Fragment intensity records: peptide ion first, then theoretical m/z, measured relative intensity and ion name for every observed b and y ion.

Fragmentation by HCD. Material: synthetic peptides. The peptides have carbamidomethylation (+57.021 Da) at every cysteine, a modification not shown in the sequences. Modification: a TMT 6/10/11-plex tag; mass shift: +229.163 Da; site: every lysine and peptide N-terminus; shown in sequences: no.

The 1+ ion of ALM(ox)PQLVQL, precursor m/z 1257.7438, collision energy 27
260.160 10 y_2
301.207 90 b_1
414.291 220 b_2
561.327 929 b_3
600.372 10 y_5
658.380 30 b_4
697.424 519 y_6
786.438 270 b_5
844.460 70 y_7
899.522 599 b_6
957.544 30 y_8
998.591 999 b_7
1126.649 430 b_8

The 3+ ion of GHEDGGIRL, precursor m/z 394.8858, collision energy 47
132.102 26 y_1
212.629 128 b_2++
277.150 13 b_3++
287.192 999 b_1
288.203 205 y_2
334.664 38 b_4++
363.174 26 b_5++
401.287 26 y_3
424.251 307 b_2
458.309 38 y_4
515.330 128 y_5
630.357 26 y_6

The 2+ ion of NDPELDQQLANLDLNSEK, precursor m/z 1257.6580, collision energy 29
344.213 80 b_1
376.276 200 y_1
459.240 999 b_2
505.318 50 y_2
592.350 110 y_3
685.335 100 b_4
706.393 110 y_4
798.419 90 b_5
819.477 260 y_5
913.446 360 b_6
934.504 140 y_6
1028.542 20 y_16++
1041.505 80 b_7
1047.588 70 y_7
1161.631 120 y_8
1169.564 110 b_8
1232.668 190 y_9
1282.648 100 b_9
1345.752 90 y_10
1353.685 80 b_10
1467.728 40 b_11
1473.811 40 y_11
1580.812 40 b_12
1601.870 150 y_12
1695.839 60 b_13
1716.897 40 y_13
1808.923 20 b_14
1829.981 20 y_14

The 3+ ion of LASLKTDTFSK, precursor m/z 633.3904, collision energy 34
343.254 250 b_1
376.276 100 y_1
414.291 130 b_2
463.308 120 y_2
486.336 120 b_5++
501.323 70 b_3
536.860 60 b_6++
594.374 999 b_7++
610.376 100 y_3
614.407 50 b_4
642.882 90 y_7++
644.897 100 b_8++
699.424 40 y_8++
711.424 370 y_4
718.432 50 b_9++
742.940 110 y_9++
761.948 40 b_10++
778.458 240 y_10++
826.451 40 y_5
927.498 60 y_6

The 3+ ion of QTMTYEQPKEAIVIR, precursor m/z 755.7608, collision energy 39
175.119 999 y_1
288.203 120 y_2
358.229 493 b_1
387.271 93 y_3
459.276 280 b_2
500.355 67 y_4
571.393 266 y_5
577.877 320 y_8++
590.317 240 b_3
641.906 146 y_9++
691.365 360 b_4
700.435 67 y_6
706.427 40 y_10++
783.424 40 b_9++
787.959 67 y_11++
838.483 53 y_12++
847.945 173 b_10++
854.428 146 b_5
883.463 213 b_11++
904.003 53 y_13++
940.005 80 b_12++
983.471 200 b_6
1046.082 67 b_14++
1111.529 120 b_7
1154.746 173 y_8
1411.847 27 y_10

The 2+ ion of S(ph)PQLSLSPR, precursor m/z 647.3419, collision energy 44
175.119 759 y_1
272.172 799 y_2
359.204 320 y_3
397.169 639 b_1
449.261 30 y_8++
472.288 200 y_4
559.320 440 y_5
622.280 240 b_3
672.404 350 y_6
735.364 60 b_4
800.462 190 y_7
897.515 999 y_8

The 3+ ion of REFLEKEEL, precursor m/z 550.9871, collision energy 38
132.102 624 y_1
193.639 406 b_1++
258.161 905 b_2++
261.145 62 y_2
331.695 437 b_3++
386.271 250 b_1
388.237 343 b_4++
390.187 31 y_3
452.758 999 b_5++
495.289 31 y_6++
515.314 156 b_2
631.387 250 b_6++
633.345 31 y_8++
662.382 125 b_3
695.908 250 b_7++
760.430 219 b_8++
775.466 125 b_4
876.488 531 y_5
904.509 281 b_5
989.572 125 y_6
1136.640 125 y_7
1265.683 62 y_8

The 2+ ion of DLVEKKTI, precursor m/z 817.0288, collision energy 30
345.197 240 b_1
458.281 120 b_2
474.336 160 y_4++
538.858 50 y_5++
557.350 120 b_3
588.392 60 y_6++
590.407 50 y_3
644.934 999 y_7++
686.392 120 b_4
700.958 380 b_6++
751.482 350 b_7++
947.665 120 y_4
1043.650 70 b_5
1076.708 120 y_5
1175.776 70 y_6
1288.860 40 y_7

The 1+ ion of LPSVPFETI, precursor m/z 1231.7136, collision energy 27
343.254 290 b_1
362.192 10 y_3
440.307 20 b_2
527.339 120 b_3
606.313 290 y_5
626.407 999 b_4
705.382 40 y_6
723.460 10 b_5
870.529 50 b_6
889.467 380 y_8
999.571 150 b_7
1100.619 90 b_8

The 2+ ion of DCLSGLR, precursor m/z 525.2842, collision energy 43
175.119 999 y_1
288.203 40 y_2
345.197 250 b_1
432.257 70 y_4
505.228 509 b_2
545.341 60 y_5
618.312 200 b_3
705.371 569 y_6
762.365 380 b_5
875.449 80 b_6

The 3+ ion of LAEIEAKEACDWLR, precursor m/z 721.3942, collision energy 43
175.119 949 y_1
288.203 90 y_2
343.254 809 b_1
414.291 280 b_2
474.282 999 y_3
543.334 549 b_3
589.309 60 y_4
607.381 120 b_7++
653.842 30 y_8++
656.418 150 b_4
671.903 160 b_8++
689.361 90 y_9++
707.421 70 b_9++
749.340 40 y_5
753.882 30 y_10++
785.461 190 b_5
787.437 30 b_10++
810.424 50 y_11++
820.377 160 y_6
844.950 300 b_11++
856.498 100 b_6
874.946 20 y_12++
910.464 60 y_13++
937.990 20 b_12++
949.420 50 y_7
994.532 50 b_13++

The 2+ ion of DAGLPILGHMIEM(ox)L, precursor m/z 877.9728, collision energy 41
279.137 50 y_2
345.197 150 b_1
408.180 10 y_3
416.234 90 b_2
473.256 380 b_3
552.324 280 b_9++
586.340 999 b_4
617.844 80 b_10++
674.386 30 b_11++
683.393 180 b_5
738.908 10 b_12++
796.477 460 b_6
909.561 230 b_7
966.582 509 b_8
1103.641 20 b_9

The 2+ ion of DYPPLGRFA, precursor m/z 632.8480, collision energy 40
237.123 150 y_2
330.695 10 y_6++
345.197 999 b_1
379.221 20 y_7++
393.224 40 y_3
450.246 50 y_4
508.260 899 b_2
514.790 140 b_7++
563.330 20 y_5
605.313 170 b_3
660.383 150 y_6
702.366 30 b_4
757.436 390 y_7
815.450 110 b_5
872.472 70 b_6
920.499 639 y_8